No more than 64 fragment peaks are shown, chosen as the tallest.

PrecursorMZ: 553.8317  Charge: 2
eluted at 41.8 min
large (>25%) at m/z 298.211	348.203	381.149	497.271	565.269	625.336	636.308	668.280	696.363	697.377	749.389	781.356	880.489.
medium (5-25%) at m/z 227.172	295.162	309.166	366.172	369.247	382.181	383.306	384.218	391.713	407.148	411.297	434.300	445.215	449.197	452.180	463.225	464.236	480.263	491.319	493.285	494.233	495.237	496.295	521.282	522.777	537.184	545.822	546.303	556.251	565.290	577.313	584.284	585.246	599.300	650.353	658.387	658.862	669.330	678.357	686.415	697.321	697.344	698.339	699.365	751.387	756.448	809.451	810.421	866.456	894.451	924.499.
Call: LLALAGAHDLL
Reliability: 99%
Formula: C51H87N13O14; Theoretical neutral mass: 1105.6495 Da; Error: -0.6 ppm; Share of listed intensity explained: 33%; Bond coverage: 5 of 10; From protein: histidine kinase (CCNA_01755, A0A0H3CA83); Neutral mass: 1105.649 Da; Residues whose order the peaks leave open: G6-A7, H8-L11
Peak assignments:
| m/z | ion |
|---|---|
| 227.172 | b2 |
| 298.211 | b3 |
| 369.247 | int LALA |
| 381.149 | int GAHD |
| 411.297 | b4 |
| 497.271 | y4 |
| 625.336 | y6 |
| 678.357 | y7-18 |
| 696.363 | y7 |
| 809.451 | y8 |
| 880.489 | y9 |

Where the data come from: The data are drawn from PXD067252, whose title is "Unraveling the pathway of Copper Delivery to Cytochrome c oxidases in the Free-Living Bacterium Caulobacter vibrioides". The sample was sourced from Caulobacter vibrioides NA1000. Recorded for this sample: strain: NA1000; material: whole cells. Digested with trypsin. Spectrometer: timsTOF Pro.